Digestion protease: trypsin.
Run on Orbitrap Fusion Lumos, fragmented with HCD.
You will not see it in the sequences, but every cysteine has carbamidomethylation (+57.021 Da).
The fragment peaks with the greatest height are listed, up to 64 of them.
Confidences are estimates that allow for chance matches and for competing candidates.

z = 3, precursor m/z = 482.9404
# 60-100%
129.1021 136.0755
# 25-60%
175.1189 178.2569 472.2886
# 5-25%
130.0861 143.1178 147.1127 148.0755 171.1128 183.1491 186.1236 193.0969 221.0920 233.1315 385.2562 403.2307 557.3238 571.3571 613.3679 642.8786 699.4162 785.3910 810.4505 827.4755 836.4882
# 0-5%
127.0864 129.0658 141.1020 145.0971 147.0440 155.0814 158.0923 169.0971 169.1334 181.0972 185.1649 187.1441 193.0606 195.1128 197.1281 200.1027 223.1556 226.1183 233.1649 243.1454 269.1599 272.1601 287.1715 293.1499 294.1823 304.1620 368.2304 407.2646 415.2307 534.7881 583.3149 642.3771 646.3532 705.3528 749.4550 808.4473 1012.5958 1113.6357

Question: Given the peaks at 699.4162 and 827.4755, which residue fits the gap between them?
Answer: The gap amounts to 128.0593; the matching residue is glutamine (Q) at residue mass 128.0586.

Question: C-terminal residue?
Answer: R = arginine.

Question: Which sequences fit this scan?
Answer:
  YGLTGKQQVSPIR	99%

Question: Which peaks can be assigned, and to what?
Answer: 136.08 Y immonium; 143.12 int GL-CO; 158.09 y1-NH3; 171.11 int GL; 175.12 y1; 186.12 int GK; 193.10 a2; 221.09 b2; 269.16 int TGK-H2O; 272.16 int GLT; 287.17 int TGK; 368.23 y3-NH3; 385.26 y3; 415.23 int TGKQ; 472.29 y4; 557.32 y10²⁺; 571.36 y5; 642.38 y12²⁺; 642.88 y12²⁺ 13C; 699.42 y6; 810.45 y7-NH3; 827.48 y7; 1012.60 y9; 1113.64 y10